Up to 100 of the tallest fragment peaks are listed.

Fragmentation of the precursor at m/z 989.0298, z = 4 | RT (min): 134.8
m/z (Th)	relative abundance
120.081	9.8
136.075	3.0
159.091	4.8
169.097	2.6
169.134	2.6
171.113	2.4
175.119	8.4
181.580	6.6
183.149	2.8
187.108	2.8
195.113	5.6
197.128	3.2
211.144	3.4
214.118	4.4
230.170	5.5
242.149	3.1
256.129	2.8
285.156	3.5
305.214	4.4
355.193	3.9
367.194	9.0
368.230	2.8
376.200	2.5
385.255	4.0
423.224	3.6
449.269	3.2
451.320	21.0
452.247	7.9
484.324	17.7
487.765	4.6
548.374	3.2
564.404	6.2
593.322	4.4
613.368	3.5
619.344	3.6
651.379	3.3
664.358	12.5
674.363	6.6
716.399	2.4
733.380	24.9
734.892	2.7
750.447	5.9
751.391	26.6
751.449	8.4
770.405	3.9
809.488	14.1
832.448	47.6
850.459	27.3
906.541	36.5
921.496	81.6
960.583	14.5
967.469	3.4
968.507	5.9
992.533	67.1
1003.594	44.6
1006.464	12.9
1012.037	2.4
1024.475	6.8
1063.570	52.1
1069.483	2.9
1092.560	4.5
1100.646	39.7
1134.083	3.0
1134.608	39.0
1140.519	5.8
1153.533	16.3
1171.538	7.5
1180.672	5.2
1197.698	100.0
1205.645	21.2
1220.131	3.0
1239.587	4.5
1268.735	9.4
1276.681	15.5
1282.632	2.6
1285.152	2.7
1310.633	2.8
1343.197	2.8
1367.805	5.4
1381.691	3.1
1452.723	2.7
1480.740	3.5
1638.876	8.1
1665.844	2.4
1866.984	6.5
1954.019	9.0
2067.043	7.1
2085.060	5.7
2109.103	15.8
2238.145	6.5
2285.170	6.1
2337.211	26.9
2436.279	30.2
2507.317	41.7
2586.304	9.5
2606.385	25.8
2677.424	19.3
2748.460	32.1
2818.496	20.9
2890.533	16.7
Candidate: (+304.21)-GSSGASVAAAAAAAVAVVESMVTATEVAPPPPPVEVPIR and a sodium ion in place of a proton (+21.982 Da), position not fixed by the fragments
Probability: 90%
Organism: Mus musculus
Interpreted peaks: 175.119 y1 | 385.255 y3 | 484.324 y4 | 613.368 y5 | 809.488 y7 | 906.541 y8 | 1003.594 y9 | 1100.646 y10 | 1197.698 y11 | 1268.735 y12 | 1367.805 y13 | 2238.145 y21 | 2337.211 y22 | 2436.279 y23 | 2507.317 y24 | 2606.385 y25 | 2677.424 y26 | 2748.460 y27 | 2890.533 y29 | 449.269 b2 | 593.322 b4 | 664.358 b5 | 751.391 b6 | 850.459 b7 | 921.496 b8 | 992.533 b9 | 1063.570 b10 | 1134.608 b11 | 1205.645 b12 | 1276.681 b13 | 1866.984 b19 | 1954.019 b20 | 2085.060 b21 | 2285.170 b23 | 2586.304 b26 | 368.230 y3-NH3 | 1180.672 y11-NH3 | 733.380 b6-H2O | 832.448 b7-H2O | 2067.043 b21-H2O | 169.097 int AP | 169.134 int PV-CO | 171.113 int VA | 183.149 int PI-CO | 187.108 int SV | 195.113 int PP | 197.128 int PV | 211.144 int PI | 214.118 int AAA | 242.149 int VAA | 285.156 int AAAA | 423.224 int PPVE | 619.344 int PPPVEV | 305.214 intact tag

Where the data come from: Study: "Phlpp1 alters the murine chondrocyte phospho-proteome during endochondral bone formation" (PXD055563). The sample originates from Mus musculus. The sample: material: chondrocytes; extract: total protein (unenriched); fraction: 07. The digest was prepared with trypsin. Instrument for these spectra: Orbitrap Fusion Lumos.